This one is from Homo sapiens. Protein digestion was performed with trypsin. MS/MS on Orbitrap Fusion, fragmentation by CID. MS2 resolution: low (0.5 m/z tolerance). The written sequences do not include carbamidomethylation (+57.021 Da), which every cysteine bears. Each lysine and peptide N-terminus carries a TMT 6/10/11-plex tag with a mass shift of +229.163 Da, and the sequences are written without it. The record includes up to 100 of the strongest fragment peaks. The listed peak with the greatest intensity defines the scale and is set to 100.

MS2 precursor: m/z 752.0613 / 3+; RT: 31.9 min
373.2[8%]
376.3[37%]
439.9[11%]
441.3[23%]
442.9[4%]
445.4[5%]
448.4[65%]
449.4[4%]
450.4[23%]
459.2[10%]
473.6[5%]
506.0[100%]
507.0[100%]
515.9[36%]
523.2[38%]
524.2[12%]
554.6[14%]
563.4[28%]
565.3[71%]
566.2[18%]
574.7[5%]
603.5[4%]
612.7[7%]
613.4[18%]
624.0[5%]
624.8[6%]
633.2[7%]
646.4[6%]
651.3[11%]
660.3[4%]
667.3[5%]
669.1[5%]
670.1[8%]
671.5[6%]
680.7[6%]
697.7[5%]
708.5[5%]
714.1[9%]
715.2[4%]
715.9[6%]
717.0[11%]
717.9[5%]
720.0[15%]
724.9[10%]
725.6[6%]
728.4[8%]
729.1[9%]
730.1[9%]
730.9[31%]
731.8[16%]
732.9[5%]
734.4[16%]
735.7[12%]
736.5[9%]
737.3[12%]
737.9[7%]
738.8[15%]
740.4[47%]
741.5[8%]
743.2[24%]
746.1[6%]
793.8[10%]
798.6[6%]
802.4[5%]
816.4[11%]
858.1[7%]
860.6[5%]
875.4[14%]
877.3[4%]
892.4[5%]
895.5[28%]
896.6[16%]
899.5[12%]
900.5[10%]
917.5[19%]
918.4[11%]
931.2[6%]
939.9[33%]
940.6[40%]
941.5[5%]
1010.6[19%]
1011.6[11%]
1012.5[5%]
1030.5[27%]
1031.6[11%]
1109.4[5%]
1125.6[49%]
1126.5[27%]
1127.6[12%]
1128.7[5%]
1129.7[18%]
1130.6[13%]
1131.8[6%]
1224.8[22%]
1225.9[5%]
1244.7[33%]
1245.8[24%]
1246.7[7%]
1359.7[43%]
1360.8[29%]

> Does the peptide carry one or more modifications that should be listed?
Yes. Modification entry: oxidation on M14.

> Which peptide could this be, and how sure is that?
  VQEETTLVDDPFQM(ox)K	99%

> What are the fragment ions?
376.3 -> y1, 448.4 -> y5++, 506.0 -> y6++, 507.0 -> b7-H2O++, 515.9 -> b7++, 523.2 -> y2, 524.2 -> y2 M+1, 563.4 -> y7++, 565.3 -> b8++, 651.3 -> y3, 720.0 -> y10++ or b11-H2O++, 729.1 -> b11++, 802.4 -> b12++, 816.4 -> b5, 895.5 -> y5, 896.6 -> y5 M+1, 899.5 -> y13++ or b6-H2O, 917.5 -> b6, 918.4 -> b6 M+1, 939.9 -> b14++, 1010.6 -> y6, 1011.6 -> y6 M+1, 1030.5 -> b7, 1031.6 -> b7 M+1, 1125.6 -> y7, 1126.5 -> y7 M+1, 1129.7 -> b8, 1130.6 -> b8 M+1, 1224.8 -> y8, 1225.9 -> y8 M+1, 1244.7 -> b9, 1245.8 -> b9 M+1, 1359.7 -> b10, 1360.8 -> b10 M+1

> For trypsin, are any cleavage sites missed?
There are none.

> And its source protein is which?
Splicing factor C9orf78 (C9orf78, Q9NZ63), residues 58 to 72.

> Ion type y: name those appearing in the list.
y1, y2, y3, y5, y6, y7 and y8.

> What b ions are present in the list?
b5, b6, b7, b8, b9, b10, b11, b12 and b14.